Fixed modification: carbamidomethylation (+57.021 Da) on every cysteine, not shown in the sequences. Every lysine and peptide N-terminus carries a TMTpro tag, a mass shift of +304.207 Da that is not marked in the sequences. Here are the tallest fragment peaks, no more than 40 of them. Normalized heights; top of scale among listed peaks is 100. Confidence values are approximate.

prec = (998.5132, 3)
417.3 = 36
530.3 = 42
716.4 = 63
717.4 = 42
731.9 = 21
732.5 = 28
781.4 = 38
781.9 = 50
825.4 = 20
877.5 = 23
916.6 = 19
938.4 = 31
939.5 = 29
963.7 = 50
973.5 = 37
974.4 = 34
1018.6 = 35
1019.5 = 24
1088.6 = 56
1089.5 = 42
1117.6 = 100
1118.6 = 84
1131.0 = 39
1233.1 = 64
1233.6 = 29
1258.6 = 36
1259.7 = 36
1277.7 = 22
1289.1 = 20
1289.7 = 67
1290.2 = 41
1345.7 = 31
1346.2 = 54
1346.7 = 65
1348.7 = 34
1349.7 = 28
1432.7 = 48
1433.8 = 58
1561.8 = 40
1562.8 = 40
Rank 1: VVDDGN(+0.98)LVCAGGVSSGIDGSLWLLER
Probability correct: 0.90
PTMs: deamidation on N6
Calculated mass: 2992.5136 Da
Precursor mass error: +1.4 ppm
Matched intensity: 65%
Backbone bonds with an ion: 15 of 25
Source protein: ThiJ/PfpI family protein (KY5_7926c, A0A291QN69)
Protein positions: 182-207
Taxon: Streptomyces formicae
Residues the ladder does not order: V1-D4, G5-L7, G16-I17, S20-L21, L24-R26
Peaks accounted for: 1117.6 b8, 1118.6 b8 isotope, 1233.1 b22 2+, 716.4 y5, 1088.6 y9, 1432.7 y13, 530.3 y4, 1089.5 y9 isotope, 1562.8 b13 isotope, 1561.8 b13, 1131.0 y22 2+, 781.4 b13 2+, 973.5 y8, 417.3 y3, 1259.7 b9-H2O, 1258.6 y11, 1018.6 b7, 1348.7 b10, 1345.7 y12, 1349.7 b10 isotope, 1019.5 b7 isotope, 877.5 a6, 1277.7 b9, 731.9 b12 2+, 1289.1 b23 2+, 825.4 b14 2+, 916.6 y7

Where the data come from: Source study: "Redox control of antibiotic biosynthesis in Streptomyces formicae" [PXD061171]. The sample was sourced from Streptomyces formicae. Digestion enzyme: trypsin. MS instrument: Orbitrap Eclipse | fragmentation: CID. Fragment tolerance: 0.5 m/z.